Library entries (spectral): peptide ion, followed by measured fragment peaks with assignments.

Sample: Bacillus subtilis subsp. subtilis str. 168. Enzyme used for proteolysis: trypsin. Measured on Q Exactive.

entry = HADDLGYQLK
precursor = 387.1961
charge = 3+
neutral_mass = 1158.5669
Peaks
101.072, 9 "imm. Q"
107.049, 4
110.072, 61 "imm. H"
119.049, 4
120.081, 17
129.066, 6
129.102, 29 "y1-H2O"
130.087, 17 "y1-NH3"
136.076, 75 "imm. Y"
143.118, 3
147.044, 4
147.113, 24 "y1"
158.134, 3
163.487, 3
164.333, 3
175.119, 13
181.109, 12 "a2"
193.098, 24 "internal-GY-CO"
195.088, 4
196.145, 10
197.129, 17
208.119, 4
209.104, 31 "b2"
211.725, 18
214.156, 6
216.800, 3
221.093, 7 "internal-GY"
224.141, 4
260.197, 19 "y2"
292.128, 4 "internal-YQ"
300.479, 3
305.182, 3
306.121, 10 "b3-H2O"
319.173, 11
324.131, 8 "b3"
337.265, 3
349.152, 9 "internal-GYQ"
370.247, 7 "y3-H2O"
371.230, 18 "y3-NH3"
434.200, 12
439.157, 100 "b4"
598.405, 4
608.342, 19 "y5"
950.034, 4
END
How sure: 99%

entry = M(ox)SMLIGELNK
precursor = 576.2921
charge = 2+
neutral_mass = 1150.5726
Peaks
104.053, 22 "imm. M"
120.081, 36
129.102, 95 "y1-H2O"
130.086, 35 "y1-NH3"
136.075, 40
146.064, 19
147.113, 22 "y1"
152.258, 18
175.118, 56
187.071, 32 "internal-GE"
201.124, 24
207.082, 25 "a2"
226.121, 24
235.074, 52 "b2"
239.097, 22
258.350, 21
261.155, 45 "y2"
285.009, 33
355.071, 79
366.116, 51 "b3"
534.340, 41
560.304, 100 "y5"
673.384, 60 "y6"
731.411, 22
786.478, 32 "y7"
END
How sure: 90%
Other possibilities: MSM(ox)LIGELNK [5%]

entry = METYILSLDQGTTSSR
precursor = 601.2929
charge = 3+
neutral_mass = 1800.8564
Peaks
101.071, 11 "imm. Q"
102.056, 11 "imm. E"
104.053, 17 "imm. M"
110.072, 10
120.081, 16
129.103, 23
130.087, 8
130.097, 6
133.060, 13
136.076, 21 "imm. Y"
147.113, 10
159.092, 5
172.071, 6
173.129, 44 "internal-LS-CO"
175.120, 17 "y1"
183.113, 16 "internal-LS-H2O"
185.092, 5 "internal-TT-H2O"
185.165, 6
187.071, 6
188.074, 13
199.180, 8 "internal-IL-CO"
201.124, 44 "internal-LS"
203.103, 12 "internal-TT"
213.087, 7 "internal-ET-H2O"
215.138, 5
227.175, 6 "internal-IL"
229.119, 18 "internal-LD"
231.098, 17 "internal-ET"
233.095, 24 "a2"
237.124, 21 "internal-TY-CO"
244.093, 11 "internal-DQ"
245.128, 6 "y2-NH3"
249.159, 10 "internal-YI-CO"
261.090, 27 "b2"
262.150, 7 "y2"
265.118, 21 "internal-TY"
277.155, 8 "internal-YI"
296.195, 6
316.150, 8 "internal-SLD"
340.152, 4
344.127, 19 "b3-H2O"
349.183, 21 "y3"
360.184, 7
362.138, 22 "b3"
378.201, 11 "internal-TYI"
394.161, 6 "internal-ETY"
450.229, 31 "y4"
507.184, 5 "b4-H2O"
525.200, 8 "b4"
551.279, 21 "y5"
590.289, 9 "y6-H2O"
593.269, 5
608.299, 100 "y6"
620.276, 6 "b5-H2O"
638.288, 12 "b5"
707.307, 5
718.347, 8 "y7-H2O"
719.332, 18 "y7-NH3"
736.360, 34 "y7"
833.375, 10 "y8-H2O"
851.381, 32 "y8"
964.459, 5 "y9"
1033.486, 7 "y10-H2O"
1051.504, 13 "y10"
END
How sure: 99%